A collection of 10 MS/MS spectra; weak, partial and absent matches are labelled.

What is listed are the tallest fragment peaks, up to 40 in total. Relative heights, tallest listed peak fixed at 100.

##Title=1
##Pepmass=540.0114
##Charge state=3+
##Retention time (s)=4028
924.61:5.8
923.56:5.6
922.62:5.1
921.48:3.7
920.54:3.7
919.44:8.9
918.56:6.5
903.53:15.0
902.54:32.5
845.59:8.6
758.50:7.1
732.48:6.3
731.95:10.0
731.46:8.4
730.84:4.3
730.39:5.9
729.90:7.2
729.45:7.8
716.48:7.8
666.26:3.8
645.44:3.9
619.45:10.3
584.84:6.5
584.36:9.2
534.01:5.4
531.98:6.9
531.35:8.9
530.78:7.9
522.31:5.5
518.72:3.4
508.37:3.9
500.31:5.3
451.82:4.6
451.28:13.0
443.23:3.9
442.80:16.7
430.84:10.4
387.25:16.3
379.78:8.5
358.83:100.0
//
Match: [+304.2071]-VQLISGPPAK[+304.2071] [99%]
Calculated mass: 1617.0111 Da | Precursor mass error: +0.8 ppm | From protein: Structural maintenance of chromosomes flexible hinge domain-containing protein 1 (SMCHD1, A6NHR9) | Order taken from the database: V1-L3
Ions assigned:
- 451.28: y1
- 522.31: y2
- 619.45: y3
- 716.48: y4
- 358.83: y4²⁺
- 387.25: y5²⁺
- 430.84: y6²⁺
- 645.44: b3
- 758.50: b4
- 379.78: b4²⁺
- 845.59: b5
- 902.54: b6
- 451.82: b6²⁺
- 500.31: b7²⁺
- 584.36: b9²⁺
- 442.80: b6-H2O²⁺
- 903.53: b6+i

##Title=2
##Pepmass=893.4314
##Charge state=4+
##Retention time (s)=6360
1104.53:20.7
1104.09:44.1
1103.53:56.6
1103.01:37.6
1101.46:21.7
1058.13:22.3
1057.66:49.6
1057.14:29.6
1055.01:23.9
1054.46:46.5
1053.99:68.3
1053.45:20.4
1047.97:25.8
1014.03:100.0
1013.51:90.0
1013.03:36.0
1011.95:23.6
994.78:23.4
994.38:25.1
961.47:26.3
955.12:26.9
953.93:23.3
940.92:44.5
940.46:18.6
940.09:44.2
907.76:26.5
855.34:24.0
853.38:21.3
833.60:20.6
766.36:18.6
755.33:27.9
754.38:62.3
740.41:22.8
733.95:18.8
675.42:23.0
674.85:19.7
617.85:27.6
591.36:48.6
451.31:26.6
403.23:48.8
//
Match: [+304.2071]-VAEDLESEGLMAEEVQAVQQQEVYGMMPR [60%]; or none of these [40%]
Ions assigned:
- 403.23: y3
- 591.36: y5
- 754.38: y6
- 853.38: y7
- 1011.95: y17²⁺
- 961.47: b6
- 953.93: b15²⁺
- 1053.99: b17²⁺
- 1103.01: b18²⁺
- 755.33: y6+i

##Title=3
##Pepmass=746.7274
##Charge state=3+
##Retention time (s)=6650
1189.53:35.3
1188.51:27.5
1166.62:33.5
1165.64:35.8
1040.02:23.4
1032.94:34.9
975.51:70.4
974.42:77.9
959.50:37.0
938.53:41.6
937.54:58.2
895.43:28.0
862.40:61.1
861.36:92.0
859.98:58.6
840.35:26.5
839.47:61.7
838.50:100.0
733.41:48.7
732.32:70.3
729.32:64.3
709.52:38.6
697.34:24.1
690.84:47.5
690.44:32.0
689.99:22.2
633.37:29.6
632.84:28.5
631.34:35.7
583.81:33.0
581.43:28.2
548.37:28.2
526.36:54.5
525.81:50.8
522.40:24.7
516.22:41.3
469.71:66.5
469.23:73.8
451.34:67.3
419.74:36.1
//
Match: [+304.2071]-YLQEVIDVLETDGHFR [99%]
Calculated mass: 2237.1653 Da | Precursor mass error: -2.2 ppm | From protein: Nucleobindin-1 (NUCB1, Q02818) | Order taken from the database: Y1-L2, G13-F15
Ions assigned:
- 516.22: y4
- 631.34: y5
- 732.32: y6
- 861.36: y7
- 974.42: y8
- 1188.51: y10
- 581.43: b2
- 709.52: b3
- 838.50: b4
- 937.54: b5
- 1165.64: b7
- 632.84: b8²⁺
- 1032.94: b15²⁺
- 839.47: b4+i
- 862.40: y7+i
- 938.53: b5+i

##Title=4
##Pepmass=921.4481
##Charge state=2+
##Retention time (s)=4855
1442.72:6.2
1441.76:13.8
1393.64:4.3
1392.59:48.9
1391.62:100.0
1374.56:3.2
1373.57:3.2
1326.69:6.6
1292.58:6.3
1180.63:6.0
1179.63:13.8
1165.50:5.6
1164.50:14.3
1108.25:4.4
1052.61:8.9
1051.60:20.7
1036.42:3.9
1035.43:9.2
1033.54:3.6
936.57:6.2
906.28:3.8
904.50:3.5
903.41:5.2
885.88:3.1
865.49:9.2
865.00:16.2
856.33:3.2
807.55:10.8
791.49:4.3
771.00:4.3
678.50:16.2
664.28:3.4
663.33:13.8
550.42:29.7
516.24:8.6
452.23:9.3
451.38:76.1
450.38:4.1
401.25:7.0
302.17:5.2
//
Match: [+42.0106]-AGMVDFQDEEQVK[+304.2071] [99%]
Calculated mass: 1840.8838 Da | Precursor mass error: -1.2 ppm | From protein: Cytochrome c oxidase assembly factor 7 (COA7, Q96BR5) | Order taken from the database: G2-M3
Ions assigned:
- 451.38: y1
- 550.42: y2
- 678.50: y3
- 807.55: y4
- 936.57: y5
- 1051.60: y6
- 1179.63: y7
- 1326.69: y8
- 1441.76: y9
- 771.00: y10²⁺
- 865.00: y12²⁺
- 302.17: b3
- 401.25: b4
- 516.24: b5
- 663.33: b6
- 791.49: b7
- 906.28: b8
- 1035.43: b9
- 1164.50: b10
- 1292.58: b11
- 1391.62: b12
- 1033.54: y6-H2O
- 1373.57: b12-H2O
- 1374.56: b12-NH3
- 452.23: y1+i
- 664.28: b6+i
- 1036.42: b9+i
- 1052.61: y6+i
- 1165.50: b10+i
- 1180.63: y7+i
- 1392.59: b12+i
- 1442.72: y9+i

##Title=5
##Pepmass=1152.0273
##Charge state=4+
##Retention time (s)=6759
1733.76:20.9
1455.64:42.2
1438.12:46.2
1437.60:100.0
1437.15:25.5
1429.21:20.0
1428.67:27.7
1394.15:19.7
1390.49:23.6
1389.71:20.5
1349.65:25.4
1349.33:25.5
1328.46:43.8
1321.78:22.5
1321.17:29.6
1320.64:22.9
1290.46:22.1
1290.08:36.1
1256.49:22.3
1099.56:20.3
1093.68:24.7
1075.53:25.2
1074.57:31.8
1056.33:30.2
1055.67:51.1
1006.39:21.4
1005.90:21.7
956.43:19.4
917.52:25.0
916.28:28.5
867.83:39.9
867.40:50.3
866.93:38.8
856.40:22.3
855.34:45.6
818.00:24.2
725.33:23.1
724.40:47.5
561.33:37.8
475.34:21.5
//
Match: [+304.2071]-AVYDYSAADEDEVSFQDGDTIVNVQQIDDGWMYGTVER [90%]
Calculated mass: 4604.0774 Da | Precursor mass error: +0.6 ppm | From protein: LIM and SH3 domain protein 1 (LASP1, Q14847) | Order taken from the database: A1-V2, Y3-A7, A8-E10, D11-V13, S14-Q16, D17-V22, N23-I27, D28-W31, G34-R38
Ions assigned:
- 561.33: y5
- 724.40: y6
- 855.34: y7
- 1328.46: y11
- 956.43: y16²⁺
- 1256.49: y22²⁺
- 1437.60: y25²⁺
- 475.34: b2
- 1074.57: b7
- 1389.71: b10
- 866.93: b13²⁺
- 725.33: y6+i
- 856.40: y7+i
- 1075.53: b7+i

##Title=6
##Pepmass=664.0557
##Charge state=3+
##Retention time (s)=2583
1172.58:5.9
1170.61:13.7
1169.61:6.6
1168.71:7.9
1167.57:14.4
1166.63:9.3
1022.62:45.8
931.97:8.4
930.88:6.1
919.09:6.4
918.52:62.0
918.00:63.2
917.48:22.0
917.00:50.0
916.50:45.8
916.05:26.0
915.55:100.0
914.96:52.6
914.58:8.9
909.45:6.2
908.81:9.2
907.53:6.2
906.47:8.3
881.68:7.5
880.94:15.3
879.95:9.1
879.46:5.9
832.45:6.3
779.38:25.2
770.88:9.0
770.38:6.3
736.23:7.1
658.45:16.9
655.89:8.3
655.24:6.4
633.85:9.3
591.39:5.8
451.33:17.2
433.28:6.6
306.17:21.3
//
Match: [+304.2071]-QSAC[+57.0215]NLEK[+304.2071]K[+304.2071] [90%]
Calculated mass: 1989.1499 Da | Precursor mass error: -2.3 ppm | From protein: Myosin-9 (MYH9, P35579) | Order taken from the database: C4-K8
Ions assigned:
- 451.33: y1
- 736.23: y7²⁺
- 779.38: y8²⁺
- 591.39: b3
- 658.45: p-H2O³⁺

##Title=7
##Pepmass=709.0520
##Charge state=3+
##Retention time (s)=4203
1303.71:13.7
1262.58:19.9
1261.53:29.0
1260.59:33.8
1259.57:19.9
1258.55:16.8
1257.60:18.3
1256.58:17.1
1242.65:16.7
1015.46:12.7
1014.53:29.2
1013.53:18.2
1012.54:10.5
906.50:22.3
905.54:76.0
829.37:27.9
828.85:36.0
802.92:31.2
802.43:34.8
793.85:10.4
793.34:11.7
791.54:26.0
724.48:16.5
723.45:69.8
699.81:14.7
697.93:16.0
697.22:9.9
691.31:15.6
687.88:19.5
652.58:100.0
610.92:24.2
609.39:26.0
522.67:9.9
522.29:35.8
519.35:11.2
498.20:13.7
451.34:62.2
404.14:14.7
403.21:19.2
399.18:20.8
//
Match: [+304.2071]-EMILNPEGDVNSAK[+304.2071] [99%]
Calculated mass: 2124.1382 Da | Precursor mass error: -1.9 ppm | From protein: RNA-binding protein 12 (RBM12, Q9NTZ6) | Order taken from the database: E1-L4, P6-E7, G8-D9
Ions assigned:
- 451.34: y1
- 522.29: y2
- 609.39: y3
- 723.45: y4
- 498.20: y7²⁺
- 610.92: y9²⁺
- 791.54: b4
- 905.54: b5
- 1303.71: b9
- 652.58: b9²⁺
- 802.43: b12²⁺
- 828.85: b13-H2O²⁺
- 906.50: b5+i

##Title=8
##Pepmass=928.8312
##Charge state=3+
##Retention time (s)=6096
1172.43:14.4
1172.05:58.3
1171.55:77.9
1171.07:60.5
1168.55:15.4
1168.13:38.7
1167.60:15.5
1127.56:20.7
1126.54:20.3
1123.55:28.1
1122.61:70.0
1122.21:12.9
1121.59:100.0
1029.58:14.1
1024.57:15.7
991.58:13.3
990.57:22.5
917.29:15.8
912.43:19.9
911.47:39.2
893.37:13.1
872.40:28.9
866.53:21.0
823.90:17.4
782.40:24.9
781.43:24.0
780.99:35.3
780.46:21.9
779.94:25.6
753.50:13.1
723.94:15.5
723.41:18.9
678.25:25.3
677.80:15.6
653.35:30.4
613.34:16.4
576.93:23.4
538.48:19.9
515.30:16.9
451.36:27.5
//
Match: [+304.2071]-DVQETLMPQVLTTLEEDSK[+304.2071] [99%]
Calculated mass: 2783.4760 Da | Precursor mass error: -1.5 ppm | From protein: Dynein axonemal assembly factor 5 (DNAAF5, Q86Y56) | Order taken from the database: D1-L6, P8-V10
Ions assigned:
- 451.36: y1
- 538.48: y2
- 653.35: y3
- 782.40: y4
- 911.47: y5
- 1024.57: y6
- 990.57: b6
- 1121.59: b7
- 723.41: b10²⁺
- 779.94: b11²⁺
- 1167.60: b18²⁺
- 912.43: y5+i
- 991.58: b6+i

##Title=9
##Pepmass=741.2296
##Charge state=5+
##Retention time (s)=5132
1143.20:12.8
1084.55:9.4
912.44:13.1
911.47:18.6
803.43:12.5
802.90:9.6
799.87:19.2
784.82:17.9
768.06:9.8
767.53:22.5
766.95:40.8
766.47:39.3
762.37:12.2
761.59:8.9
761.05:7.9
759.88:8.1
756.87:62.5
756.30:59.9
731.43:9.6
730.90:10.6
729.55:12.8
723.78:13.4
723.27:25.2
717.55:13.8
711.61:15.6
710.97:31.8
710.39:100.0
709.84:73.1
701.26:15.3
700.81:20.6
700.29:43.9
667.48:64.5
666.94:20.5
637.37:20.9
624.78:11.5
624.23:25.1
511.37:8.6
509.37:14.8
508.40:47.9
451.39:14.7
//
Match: [+304.2071]-GGK[+304.2071]PGLTIQAPQLEVSVPSANIEGLEGK[+304.2071] [90%]
Calculated mass: 3701.1185 Da | Precursor mass error: -1.9 ppm | From protein: Neuroblast differentiation-associated protein AHNAK (AHNAK, Q09666) | Order taken from the database: G1-I8, Q9-A10, P11-L25
Ions assigned:
- 451.39: y1
- 508.40: y2
- 637.37: y3
- 666.94: b8²⁺
- 766.95: b10²⁺
- 509.37: y2+i

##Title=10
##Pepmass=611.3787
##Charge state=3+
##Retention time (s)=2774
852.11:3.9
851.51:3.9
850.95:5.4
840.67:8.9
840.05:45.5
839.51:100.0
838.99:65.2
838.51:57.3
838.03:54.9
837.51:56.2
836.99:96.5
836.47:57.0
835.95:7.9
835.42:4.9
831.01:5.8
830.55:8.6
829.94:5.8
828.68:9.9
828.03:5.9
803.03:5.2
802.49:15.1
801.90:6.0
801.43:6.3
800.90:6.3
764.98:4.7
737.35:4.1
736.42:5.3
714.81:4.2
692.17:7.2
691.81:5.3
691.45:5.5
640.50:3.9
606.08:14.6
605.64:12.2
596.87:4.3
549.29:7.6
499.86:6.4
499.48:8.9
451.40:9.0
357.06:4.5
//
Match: [+304.2071]-TMQAVNK[+304.2071]K[+304.2071] [90%]
Calculated mass: 1831.1171 Da | Precursor mass error: -1.6 ppm | From protein: Charged multivesicular body protein 2b (CHMP2B, Q9UQN3) | Order taken from the database: T1-A4, N6-K7
Ions assigned:
- 451.40: y1
- 499.48: y3²⁺
- 736.42: b4
- 835.42: b5
- 691.45: b7²⁺
- 605.64: p-H2O³⁺

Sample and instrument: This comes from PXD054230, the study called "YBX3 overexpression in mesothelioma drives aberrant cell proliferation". The sample derives from Homo sapiens. Recorded for this sample: material: cultured cells; mixed conditions: mesothelioma patient-derived cell lines 7T, 8T, 13T and healthy primary control cells. Peptides were produced with trypsin as the protease. Tandem mass spectra were obtained on Orbitrap Fusion Lumos by means of CID fragmentation. The fragment scans are low resolution (about ±0.5 m/z).